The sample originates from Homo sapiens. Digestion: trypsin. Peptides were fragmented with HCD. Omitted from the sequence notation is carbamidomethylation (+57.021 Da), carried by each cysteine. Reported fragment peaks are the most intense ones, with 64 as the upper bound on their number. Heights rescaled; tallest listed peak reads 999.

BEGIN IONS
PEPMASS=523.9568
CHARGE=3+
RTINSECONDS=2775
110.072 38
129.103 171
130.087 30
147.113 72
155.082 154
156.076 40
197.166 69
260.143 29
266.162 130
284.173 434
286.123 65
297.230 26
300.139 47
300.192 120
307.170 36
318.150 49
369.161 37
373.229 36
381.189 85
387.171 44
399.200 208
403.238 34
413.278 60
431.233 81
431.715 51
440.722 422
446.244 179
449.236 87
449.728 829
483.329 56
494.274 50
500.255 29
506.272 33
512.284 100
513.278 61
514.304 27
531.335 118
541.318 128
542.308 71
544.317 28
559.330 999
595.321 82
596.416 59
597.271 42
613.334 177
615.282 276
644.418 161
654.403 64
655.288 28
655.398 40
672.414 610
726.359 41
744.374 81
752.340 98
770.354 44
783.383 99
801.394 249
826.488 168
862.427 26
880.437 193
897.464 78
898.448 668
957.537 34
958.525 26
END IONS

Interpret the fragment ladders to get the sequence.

Given a precursor m/z of 523.9568 and a charge of 3+, the neutral mass equals 1568.849 Da.

y ions, from the C-terminus, starting at water plus a proton (19.018):
y1 147.113: +128.095 = K
y2 284.173: +137.060 = H
y3 399.200: +115.027 = tentatively D
y4 512.284: +113.084 = L/I
y5 613.334: +101.050 = T
y6 744.374: +131.040 = M
y7 801.394: +57.020 = G
y8 898.448: +97.054 = P
Step from the last y ion to MH+: 671.41 = an open gap

b-ion ladder, read starting at the N-terminus, from a single proton (1.007):
b2 260.143: +259.136 = a gap, perhaps K + M
b4 446.244: +186.101 = a gap, perhaps S + V
b5 559.330: +113.086 = L/I
b6 672.414: +113.084 = L/I
b8 826.488: +154.074 = a gap, perhaps G + P
b9 957.537: +131.049 = M

What the steps support is {259.136}{186.101}LLPGMTL{115.027}HK; they leave the rest open. Each L may be isoleucine.

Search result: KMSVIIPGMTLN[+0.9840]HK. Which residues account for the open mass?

Gap 259.136 -> KM (259.135)
Gap 186.101 -> SV (186.100)
Gap 115.027 -> N[+0.9840] (115.027)
Calculated mass 1568.842 Da; observed 1568.849 Da.

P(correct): 0.99
Peak annotations:
* 110.072 = imm(H)
* 129.103 = y1-H2O
* 130.087 = y1-NH3
* 147.113 = y1
* 155.082 = internal PG
* 260.143 = b2
* 266.162 = y2-H2O
* 284.173 = y2
* 286.123 = internal PGM
* 300.139 = internal MSV-H2O
* 300.192 = internal SVI
* 307.170 = y5 2+
* 318.150 = internal MSV
* 381.189 = y3-H2O
* 387.171 = internal PGMT
* 399.200 = y3
* 413.278 = internal SVII
* 431.233 = internal MSVI
* 440.722 = y8-H2O 2+
* 446.244 = b4
* 449.728 = y8 2+
* 494.274 = y4-H2O
* 500.255 = internal PGMTL
* 506.272 = y9 2+
* 512.284 = y4
* 531.335 = a5
* 541.318 = b5-H2O
* 542.308 = b5-NH3
* 559.330 = b5
* 595.321 = y5-H2O
* 613.334 = y5
* 615.282 = internal PGMTLN[+0.9840]
* 644.418 = a6
* 654.403 = b6-H2O
* 672.414 = b6
* 726.359 = y6-H2O
* 744.374 = y6
* 783.383 = y7-H2O
* 801.394 = y7
* 826.488 = b8
* 880.437 = y8-H2O
* 898.448 = y8
* 957.537 = b9